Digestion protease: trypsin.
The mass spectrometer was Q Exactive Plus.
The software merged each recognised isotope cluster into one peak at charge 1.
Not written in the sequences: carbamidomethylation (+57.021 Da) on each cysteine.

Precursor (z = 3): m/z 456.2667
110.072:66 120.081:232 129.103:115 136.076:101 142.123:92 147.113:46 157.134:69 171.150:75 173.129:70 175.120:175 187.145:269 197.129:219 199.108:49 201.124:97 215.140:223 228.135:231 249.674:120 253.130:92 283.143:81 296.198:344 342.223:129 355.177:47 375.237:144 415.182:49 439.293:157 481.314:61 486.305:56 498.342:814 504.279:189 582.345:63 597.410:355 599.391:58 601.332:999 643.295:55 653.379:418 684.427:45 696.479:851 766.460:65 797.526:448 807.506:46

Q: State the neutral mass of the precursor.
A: Using (m/z − 1.00728) × 3, the mass is 1365.778 Da.

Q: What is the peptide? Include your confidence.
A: KPWAVAIPELSR
Assignment confidence: 99%

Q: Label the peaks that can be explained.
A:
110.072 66 none
120.081 232 none
129.103 115 none
136.076 101 none
142.123 92 none
147.113 46 none
157.134 69 none
171.150 75 none
173.129 70 none
175.120 175 y1
187.145 269 none
197.129 219 none
199.108 49 none
201.124 97 none
215.140 223 none
228.135 231 none
249.674 120 none
253.130 92 none
283.143 81 none
296.198 344 none
342.223 129 none
355.177 47 PWA internal
375.237 144 y3
415.182 49 none
439.293 157 none
481.314 61 none
486.305 56 none
498.342 814 none
504.279 189 y4
582.345 63 b5
597.410 355 none
599.391 58 none
601.332 999 y5
643.295 55 none
653.379 418 b6
684.427 45 none
696.479 851 none
766.460 65 b7
797.526 448 none
807.506 46 none

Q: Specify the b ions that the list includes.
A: b5, b6 and b7.